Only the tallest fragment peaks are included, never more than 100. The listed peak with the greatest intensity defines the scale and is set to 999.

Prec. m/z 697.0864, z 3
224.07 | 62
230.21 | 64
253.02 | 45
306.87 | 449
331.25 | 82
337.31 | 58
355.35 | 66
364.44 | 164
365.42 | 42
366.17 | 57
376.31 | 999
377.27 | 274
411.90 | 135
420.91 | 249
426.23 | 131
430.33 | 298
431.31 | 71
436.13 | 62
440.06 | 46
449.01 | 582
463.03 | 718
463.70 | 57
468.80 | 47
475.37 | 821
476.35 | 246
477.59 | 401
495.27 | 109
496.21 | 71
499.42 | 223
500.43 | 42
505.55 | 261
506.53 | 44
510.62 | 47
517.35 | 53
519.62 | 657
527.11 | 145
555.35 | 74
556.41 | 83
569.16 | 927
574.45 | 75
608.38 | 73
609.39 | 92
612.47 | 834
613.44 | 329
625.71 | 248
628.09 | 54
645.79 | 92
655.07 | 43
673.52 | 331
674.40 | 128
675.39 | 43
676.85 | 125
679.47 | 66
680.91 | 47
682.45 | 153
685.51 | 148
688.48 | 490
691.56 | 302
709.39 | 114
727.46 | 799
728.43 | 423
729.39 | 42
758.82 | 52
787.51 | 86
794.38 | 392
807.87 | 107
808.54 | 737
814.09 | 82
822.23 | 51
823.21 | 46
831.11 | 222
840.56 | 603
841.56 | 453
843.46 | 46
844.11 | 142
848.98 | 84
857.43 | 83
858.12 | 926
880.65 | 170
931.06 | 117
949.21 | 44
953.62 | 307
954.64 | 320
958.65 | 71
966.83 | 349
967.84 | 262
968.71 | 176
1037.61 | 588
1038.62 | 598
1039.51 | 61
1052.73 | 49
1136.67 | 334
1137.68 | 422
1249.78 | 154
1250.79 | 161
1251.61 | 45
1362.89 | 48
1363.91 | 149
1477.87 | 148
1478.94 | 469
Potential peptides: no reliable match

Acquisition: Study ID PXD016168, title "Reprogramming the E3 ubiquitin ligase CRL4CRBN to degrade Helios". Organism: Homo sapiens. Conditions of this sample: run type: fraction series; strain: Jurkat; material: cells; health: T-cell acute lymphoblastic leukemia cell line; time: 4 hours; tmt channels: vehicle (DMSO) x3, ALV1 1 µM, ALV2 1 µM; fraction: 10. Digestion of the proteins employed trypsin. Acquired on Orbitrap Fusion Lumos with CID. MS2 resolution: low (0.5 m/z tolerance).